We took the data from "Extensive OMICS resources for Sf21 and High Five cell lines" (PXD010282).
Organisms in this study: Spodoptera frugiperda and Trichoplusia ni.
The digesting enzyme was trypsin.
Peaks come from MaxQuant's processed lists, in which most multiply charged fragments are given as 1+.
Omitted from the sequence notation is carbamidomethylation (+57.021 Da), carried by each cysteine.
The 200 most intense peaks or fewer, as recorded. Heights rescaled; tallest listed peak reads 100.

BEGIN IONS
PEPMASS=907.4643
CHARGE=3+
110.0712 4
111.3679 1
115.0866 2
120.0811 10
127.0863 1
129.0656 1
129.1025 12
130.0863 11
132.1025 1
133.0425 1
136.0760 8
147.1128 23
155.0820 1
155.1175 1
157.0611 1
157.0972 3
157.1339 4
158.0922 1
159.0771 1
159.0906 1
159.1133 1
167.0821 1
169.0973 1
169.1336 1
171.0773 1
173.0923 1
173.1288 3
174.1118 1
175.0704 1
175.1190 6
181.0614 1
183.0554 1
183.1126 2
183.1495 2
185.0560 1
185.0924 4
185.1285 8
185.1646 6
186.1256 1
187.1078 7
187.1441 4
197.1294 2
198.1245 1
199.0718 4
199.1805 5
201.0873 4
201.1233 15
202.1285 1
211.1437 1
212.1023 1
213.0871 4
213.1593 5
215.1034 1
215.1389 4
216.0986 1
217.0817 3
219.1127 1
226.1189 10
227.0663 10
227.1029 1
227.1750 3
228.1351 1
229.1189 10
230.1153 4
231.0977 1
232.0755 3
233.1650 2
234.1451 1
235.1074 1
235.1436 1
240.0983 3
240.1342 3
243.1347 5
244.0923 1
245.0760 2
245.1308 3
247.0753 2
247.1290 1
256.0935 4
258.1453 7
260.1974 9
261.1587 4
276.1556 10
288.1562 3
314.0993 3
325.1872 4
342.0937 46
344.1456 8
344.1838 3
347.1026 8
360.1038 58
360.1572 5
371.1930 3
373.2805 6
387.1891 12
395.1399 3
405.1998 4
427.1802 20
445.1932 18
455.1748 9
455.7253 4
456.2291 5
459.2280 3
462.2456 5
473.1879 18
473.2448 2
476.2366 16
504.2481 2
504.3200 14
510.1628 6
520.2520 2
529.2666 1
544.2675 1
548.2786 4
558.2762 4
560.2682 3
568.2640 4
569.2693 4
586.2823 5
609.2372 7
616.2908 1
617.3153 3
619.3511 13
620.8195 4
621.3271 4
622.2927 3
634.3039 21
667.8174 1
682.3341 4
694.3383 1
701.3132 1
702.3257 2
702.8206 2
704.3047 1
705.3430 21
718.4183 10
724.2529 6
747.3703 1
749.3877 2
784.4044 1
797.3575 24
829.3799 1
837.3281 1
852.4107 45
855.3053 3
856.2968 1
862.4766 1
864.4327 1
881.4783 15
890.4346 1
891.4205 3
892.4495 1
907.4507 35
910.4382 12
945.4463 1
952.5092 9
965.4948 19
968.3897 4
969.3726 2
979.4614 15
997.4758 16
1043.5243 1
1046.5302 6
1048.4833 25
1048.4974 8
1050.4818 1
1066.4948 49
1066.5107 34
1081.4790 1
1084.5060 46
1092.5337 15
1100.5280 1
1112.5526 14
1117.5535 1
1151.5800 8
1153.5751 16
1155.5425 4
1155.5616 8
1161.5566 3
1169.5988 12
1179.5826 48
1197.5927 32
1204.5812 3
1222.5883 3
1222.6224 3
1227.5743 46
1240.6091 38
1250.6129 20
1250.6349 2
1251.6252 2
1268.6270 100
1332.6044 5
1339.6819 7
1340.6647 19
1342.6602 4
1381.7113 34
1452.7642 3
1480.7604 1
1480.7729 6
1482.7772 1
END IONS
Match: PQVHGYDLSSLALVSSTIFASAAEEK, 0.99
PTMs: none | Explained intensity: 54% | Backbone bonds with an ion: 21 of 25 | Neutral mass: 2719.371 Da | Residues the ladder does not order: P1-Q2, G5-Y6, S16-T17, S21-A22
Ions assigned:
110.0712  H immonium
120.0811  F immonium
129.1025  y1-H2O
130.0863  y1-NH3
136.0760  Y immonium
147.1128  y1
157.0611  int SS-H2O
157.1339  int LA-CO
159.0771  int AS
159.1133  int VS-CO
169.0973  int VS-H2O
173.0923  int AE-CO
173.1288  int LS-CO
175.0704  int SS
183.1126  int LS-H2O
185.1285  int LA
185.1646  int LV-CO
187.1078  int VS
187.1441  int TI-CO
197.1294  int TI-H2O
198.1245  a2
201.0873  int AE
201.1233  int LS
202.1285  int LS M+1
212.1023  int ASA-H2O
213.1593  int LV
215.1389  int TI
219.1127  int FA
226.1189  b2
228.1351  int QV
229.1189  int DL
230.1153  int ASA
233.1650  int IF-CO
258.1453  y2-H2O
261.1587  int IF
276.1556  y2
288.1562  int LSS
325.1872  b3
387.1891  y3-H2O
405.1998  y3
455.7253  b8++
462.2456  b4
476.2366  y4
529.2666  y5-H2O
616.2908  y6-H2O
634.3039  y6
682.3341  b6
705.3430  y7
784.4044  b15++
797.3575  b7
852.4107  y8
910.4382  b8
965.4948  y9
979.4614  b9-H2O
997.4758  b9
1066.4948  b10-H2O
1084.5060  b10
1153.5751  y11
1169.5988  a11
1179.5826  b11-H2O
1197.5927  b11
1222.5883  y12-H2O
1240.6091  y12
1250.6129  b12-H2O
1251.6252  b12-H2O M+1
1268.6270  b12
1339.6819  y13
1381.7113  b13
1452.7642  y14
1480.7729  b14